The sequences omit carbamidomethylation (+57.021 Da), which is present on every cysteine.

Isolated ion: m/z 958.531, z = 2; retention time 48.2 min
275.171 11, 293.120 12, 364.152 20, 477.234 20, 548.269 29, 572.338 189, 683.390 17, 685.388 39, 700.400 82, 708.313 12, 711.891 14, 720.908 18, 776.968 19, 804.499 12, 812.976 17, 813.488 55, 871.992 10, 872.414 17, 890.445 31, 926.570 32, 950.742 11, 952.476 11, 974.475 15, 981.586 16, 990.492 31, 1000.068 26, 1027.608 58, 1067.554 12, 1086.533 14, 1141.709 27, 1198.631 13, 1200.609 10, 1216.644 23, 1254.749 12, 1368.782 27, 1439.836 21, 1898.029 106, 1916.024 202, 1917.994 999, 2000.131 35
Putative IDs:
- EYALANNLTLLQPTNLK (confidence 99%)
Mods: none
Chemical formula: C86H142N22O27
Bonds covered: 9 of 16
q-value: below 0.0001
Source protein: Methionyl-tRNA formyltransferase (fmt, A5FNN7)
Location: 53-69
Measured neutral mass: 1915.047 Da
Stretches of unproven order: E1-A3, N7-L8, P13-K17
Marked peaks: 572.338 y5 | 700.400 y6 | 813.488 y7 | 926.570 y8 | 1027.608 y9 | 1254.749 y11 | 1368.782 y12 | 1439.836 y13 | 776.968 y14++ | 364.152 b3 | 477.234 b4 | 548.269 b5 | 990.492 b9 | 1216.644 b11 | 711.891 y13-NH3++ | 872.414 b8-NH3 | 1086.533 b10-NH3 | 1198.631 b11-H2O

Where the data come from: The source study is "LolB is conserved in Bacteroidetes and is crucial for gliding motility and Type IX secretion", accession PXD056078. Organism(s): Flavobacterium johnsoniae. Enzyme: trypsin. The instrument was timsTOF Pro.